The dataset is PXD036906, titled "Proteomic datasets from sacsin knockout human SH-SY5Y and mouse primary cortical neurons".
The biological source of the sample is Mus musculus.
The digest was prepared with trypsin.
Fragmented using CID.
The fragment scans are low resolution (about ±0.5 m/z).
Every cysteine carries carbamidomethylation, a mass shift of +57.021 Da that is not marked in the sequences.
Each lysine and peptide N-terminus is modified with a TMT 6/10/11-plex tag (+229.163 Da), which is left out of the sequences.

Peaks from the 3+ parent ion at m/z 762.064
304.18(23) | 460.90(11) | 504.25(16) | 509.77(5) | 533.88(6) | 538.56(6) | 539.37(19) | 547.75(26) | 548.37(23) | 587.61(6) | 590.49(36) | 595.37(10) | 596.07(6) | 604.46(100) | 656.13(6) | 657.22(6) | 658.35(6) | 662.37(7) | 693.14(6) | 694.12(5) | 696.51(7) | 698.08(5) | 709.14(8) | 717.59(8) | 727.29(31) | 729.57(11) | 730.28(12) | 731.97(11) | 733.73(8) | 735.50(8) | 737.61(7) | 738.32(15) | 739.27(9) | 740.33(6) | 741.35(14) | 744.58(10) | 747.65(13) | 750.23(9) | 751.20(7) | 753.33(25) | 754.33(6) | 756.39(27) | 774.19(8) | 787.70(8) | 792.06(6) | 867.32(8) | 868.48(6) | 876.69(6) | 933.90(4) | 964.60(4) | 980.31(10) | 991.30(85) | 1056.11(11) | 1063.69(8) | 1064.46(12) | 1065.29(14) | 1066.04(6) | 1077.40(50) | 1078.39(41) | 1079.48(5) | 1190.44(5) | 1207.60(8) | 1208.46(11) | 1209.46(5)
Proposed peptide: KFWSSLPSTVCNDER
Match probability: 99%
Matched intensity: 49%; Protein: Glypican-4 (Gpc4, P51655); Position in protein: 398-412; Neutral mass: 2283.170 Da; Residues the ladder does not order: K1-W3, T9-V10, N12-D13, E14-R15
Peak labels:
604.46	b6^2
991.30	b13^2
1077.40	y9
1078.39	y9 iso1
756.39	precursor-H2O^3
547.75	b5^2
304.18	y2
539.37	y9^2
504.25	b4^2
460.90	b3^2
980.31	y8
1207.60	b6
696.51	b8^2
693.14	y5
596.07	y10^2
876.69	b11^2
1190.44	y10